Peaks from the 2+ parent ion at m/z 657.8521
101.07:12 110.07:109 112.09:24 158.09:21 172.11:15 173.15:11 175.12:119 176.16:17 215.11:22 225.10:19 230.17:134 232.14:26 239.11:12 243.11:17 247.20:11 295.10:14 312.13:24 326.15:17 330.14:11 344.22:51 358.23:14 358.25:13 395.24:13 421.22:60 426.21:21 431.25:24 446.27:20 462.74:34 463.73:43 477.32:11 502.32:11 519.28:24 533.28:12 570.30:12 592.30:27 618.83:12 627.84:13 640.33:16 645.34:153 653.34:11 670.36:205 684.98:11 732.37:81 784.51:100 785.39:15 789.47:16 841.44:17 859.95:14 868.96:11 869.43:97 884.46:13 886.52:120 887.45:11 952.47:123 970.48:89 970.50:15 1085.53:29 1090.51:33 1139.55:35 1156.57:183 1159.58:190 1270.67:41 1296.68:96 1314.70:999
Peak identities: 110.07 [H immonium], 112.09 [R-NH3 immonium], 158.09 [y1-NH3], 175.12 [y1], 215.11 [y2-NH3], 230.17 [whole tag], 232.14 [y2], 326.15 [internal SHT], 344.22 [b1], 426.21 [b6-H2O(2+)], 431.25 [b2], 446.27 [y4], 502.32 [a3], 533.28 [b8-H2O(2+)], 645.34 [b4], 653.34 [y6-NH3], 670.36 [y6], 732.37 [b5], 785.39 [y7], 841.44 [a6], 869.43 [b6], 884.46 [y8], 952.47 [b7-H2O], 970.48 [b7], 1314.70 [p]
Putative peptide: (tmt)-NSVN(deam)SHTIGR (confidence 99%)
PTMs: a TMT 6/10/11-plex tag on the N-terminus and deamidation on N4
Precursor mass error: +0.4 ppm
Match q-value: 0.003
Protein match: Protein-glutamine gamma-glutamyltransferase E (TGM3, Q08188)
Order not fixed by the main ion series: none

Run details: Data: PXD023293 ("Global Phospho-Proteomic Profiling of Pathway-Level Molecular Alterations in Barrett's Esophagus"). The sample analysed here came from Homo sapiens. Sample conditions: material: esophageal biopsy; multiplexed: Barrett's esophagus, paired adjacent normal and non-Barrett's control biopsies. Digest: trypsin. MS used: Q Exactive HF-X. Charge deconvolution was applied to those fragments whose charge was readable.